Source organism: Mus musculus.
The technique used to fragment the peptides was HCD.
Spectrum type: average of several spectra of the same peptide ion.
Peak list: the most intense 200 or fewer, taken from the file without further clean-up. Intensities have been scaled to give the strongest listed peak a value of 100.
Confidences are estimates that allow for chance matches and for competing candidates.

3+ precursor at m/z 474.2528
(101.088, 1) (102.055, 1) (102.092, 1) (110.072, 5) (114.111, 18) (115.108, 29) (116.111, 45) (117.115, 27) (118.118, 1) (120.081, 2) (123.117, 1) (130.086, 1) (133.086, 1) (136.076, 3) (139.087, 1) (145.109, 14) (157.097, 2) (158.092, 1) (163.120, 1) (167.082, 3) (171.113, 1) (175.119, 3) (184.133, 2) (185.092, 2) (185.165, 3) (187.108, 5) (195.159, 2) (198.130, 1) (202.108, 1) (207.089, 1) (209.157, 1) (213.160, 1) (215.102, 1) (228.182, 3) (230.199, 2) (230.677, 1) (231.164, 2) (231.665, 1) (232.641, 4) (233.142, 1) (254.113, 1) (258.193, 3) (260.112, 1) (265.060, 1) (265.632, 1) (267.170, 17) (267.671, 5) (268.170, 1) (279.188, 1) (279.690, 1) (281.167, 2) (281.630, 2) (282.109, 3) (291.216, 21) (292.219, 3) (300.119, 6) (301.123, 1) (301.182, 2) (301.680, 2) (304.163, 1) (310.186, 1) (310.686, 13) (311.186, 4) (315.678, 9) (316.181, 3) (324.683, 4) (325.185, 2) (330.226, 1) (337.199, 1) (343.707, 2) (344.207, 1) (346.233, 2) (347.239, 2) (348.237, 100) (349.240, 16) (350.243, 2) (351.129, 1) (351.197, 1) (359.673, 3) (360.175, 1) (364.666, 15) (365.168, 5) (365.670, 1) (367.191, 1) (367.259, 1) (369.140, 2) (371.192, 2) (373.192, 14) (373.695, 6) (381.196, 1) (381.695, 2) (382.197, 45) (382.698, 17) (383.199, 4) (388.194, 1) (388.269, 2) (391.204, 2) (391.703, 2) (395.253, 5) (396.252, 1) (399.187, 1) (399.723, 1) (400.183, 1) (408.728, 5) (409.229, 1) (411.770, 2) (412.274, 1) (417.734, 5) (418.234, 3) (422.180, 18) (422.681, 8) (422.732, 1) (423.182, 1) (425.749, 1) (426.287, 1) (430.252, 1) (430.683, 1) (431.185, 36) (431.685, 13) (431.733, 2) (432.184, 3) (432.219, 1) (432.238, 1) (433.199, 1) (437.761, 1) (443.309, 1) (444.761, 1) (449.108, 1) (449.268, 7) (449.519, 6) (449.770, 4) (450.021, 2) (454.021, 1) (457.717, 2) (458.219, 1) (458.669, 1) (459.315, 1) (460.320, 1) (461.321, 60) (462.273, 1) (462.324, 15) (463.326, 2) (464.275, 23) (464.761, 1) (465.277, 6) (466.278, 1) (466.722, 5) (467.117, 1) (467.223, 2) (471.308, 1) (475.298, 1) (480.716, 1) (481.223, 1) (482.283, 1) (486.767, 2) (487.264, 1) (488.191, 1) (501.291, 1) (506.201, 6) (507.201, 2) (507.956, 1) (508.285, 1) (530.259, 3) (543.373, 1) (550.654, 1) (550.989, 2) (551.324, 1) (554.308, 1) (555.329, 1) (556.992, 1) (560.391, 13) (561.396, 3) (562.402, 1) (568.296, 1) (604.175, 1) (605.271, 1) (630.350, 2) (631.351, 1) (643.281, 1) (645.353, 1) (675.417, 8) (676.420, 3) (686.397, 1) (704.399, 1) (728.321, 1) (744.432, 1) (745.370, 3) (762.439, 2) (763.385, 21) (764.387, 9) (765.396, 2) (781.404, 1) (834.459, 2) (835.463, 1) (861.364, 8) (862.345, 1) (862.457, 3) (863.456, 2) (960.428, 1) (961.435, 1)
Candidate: [iTRAQ4plex]-IHS[Phospho]PSDVLGK[iTRAQ4plex] - 0.99
Modified residues: an iTRAQ 4-plex tag on the N-terminus, phosphorylation on S3 and an iTRAQ 4-plex tag on K10
Monoisotopic mass: 1419.7367 Da
Cleavages seen: 8 of 9
Residues the ladder does not order: P4-S5
Explained peaks: y2+ = 348.237 | y3+ = 461.321 | b6-H3PO4++ = 382.197 | reporter ion = 116.111 | b6++ = 431.185 | reporter ion = 115.108 | reporter ion = 117.115 | b3-H3PO4+ = 464.275 | b6-H3PO4+ = 763.385 | y1+ = 291.216 | reporter ion = 114.111 | b6-H2O++ = 422.180 | b6-H3PO4++ isotope = 382.698 | y2+ isotope = 349.240 | b5-H2O++ = 364.666 | y3+ isotope = 462.324 | intact tag = 145.109 | y4+ = 560.391 | b6++ isotope = 431.685 | b6-H3PO4+ isotope = 764.387 | y5+ = 675.417 | b6+ = 861.364 | b6-H2O++ isotope = 422.681 | internal PSD = 300.119 | b3-H3PO4+ isotope = 465.277 | H immonium = 110.072 | b5-H2O++ isotope = 365.168 | internal DV-CO = 187.108 | b2+ = 395.253 | b3-H3PO4++ = 232.641 | b6-H3PO4++ 2nd isotope = 383.199 | b5-H3PO4++ = 324.683 | y5+ isotope = 676.420 | b6++ 2nd isotope = 432.184 | internal PSD-H2O = 282.109 | b7-H3PO4+ = 862.457 | internal VL-CO = 185.165 | internal PS-H2O = 167.082 | y4+ isotope = 561.396 | y1+ isotope = 292.219 | b1+ = 258.193 | y2+ 2nd isotope = 350.243 | b3++ = 281.630 | y3++ = 231.164 | internal PS-CO = 157.097 | b6-H3PO4+ 2nd isotope = 765.396 | b7-H3PO4+ isotope = 863.456 | internal PS = 185.092 | b7-H3PO4++ = 431.733 | y3+ 2nd isotope = 463.326 | b4-H3PO4++ = 281.167 | a1+ = 230.199 | b5-H3PO4++ isotope = 325.185 | b7+ = 960.428 | b2++ = 198.130 | b5-H2O++ 2nd isotope = 365.670 | internal PSDV = 399.187 | internal VL = 213.160 | b7++ = 480.716 | b5-H2O+ = 728.321 | a2+ = 367.259 | b3-H3PO4++ isotope = 233.142 | b3-H3PO4+ 2nd isotope = 466.278 | b6-H2O++ 2nd isotope = 423.182 | b7++ isotope = 481.223 | internal DV = 215.102 | y2-H2O+ = 330.226 | b2+ isotope = 396.252 | internal S[Phospho]PSD = 467.117 | internal S[Phospho]P = 265.060 | y6-H2O+ = 744.432 | y3++ isotope = 231.665 | b7+ isotope = 961.435 | y7++ = 430.252 | b7-H3PO4++ isotope = 432.238 | y4+ 2nd isotope = 562.402 | y8-H3PO4++ = 464.761 | y3-H2O+ = 443.309 | reporter ion isotope = 118.118 | internal LG = 171.113 | internal PSD isotope = 301.123